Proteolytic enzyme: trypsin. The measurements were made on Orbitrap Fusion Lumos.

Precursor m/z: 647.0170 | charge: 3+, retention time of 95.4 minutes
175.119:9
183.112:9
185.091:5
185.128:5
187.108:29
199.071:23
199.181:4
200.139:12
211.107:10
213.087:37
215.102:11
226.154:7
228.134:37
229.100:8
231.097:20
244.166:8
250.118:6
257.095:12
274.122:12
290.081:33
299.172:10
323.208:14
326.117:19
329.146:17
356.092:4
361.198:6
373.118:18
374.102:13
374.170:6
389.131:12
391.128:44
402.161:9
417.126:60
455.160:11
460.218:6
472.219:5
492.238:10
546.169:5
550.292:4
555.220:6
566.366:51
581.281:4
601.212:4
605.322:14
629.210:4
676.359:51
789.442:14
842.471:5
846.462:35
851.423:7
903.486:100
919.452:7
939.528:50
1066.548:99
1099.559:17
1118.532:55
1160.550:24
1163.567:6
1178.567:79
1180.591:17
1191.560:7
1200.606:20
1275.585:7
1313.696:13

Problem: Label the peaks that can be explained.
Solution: 244.166 [y2 +PK], 566.366 [y5 +PPK], 842.471 [y7 +FE], 939.528 [y8 +P], 1099.559 [y9 +C[Carbamidomethyl]], 1200.606 [y10 +T], 1313.696 [y11 +L], 215.102 [b2 +DV], 329.146 [b3 +N], 226.154 [y2-H2O], 187.108 [a2], 299.172 [NLA internal], 323.208 [PPK internal], 374.170 [PFE internal], 472.219 [LTC[Carbamidomethyl]P internal]

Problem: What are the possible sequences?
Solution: DVNLAILTC[Carbamidomethyl]PFEPPKPK, 0.99
Looks chimeric with: LNYGGIALMWR, 2+, precursor 647.34. Ions: 175.119 [y1], 228.134 [b2], 361.198 [y2], 492.238 [y3], 605.322 [y4], 676.359 [y5], 789.442 [y6], 846.462 [y7], 903.486 [y8], 1066.548 [y9], 1180.591 [y10]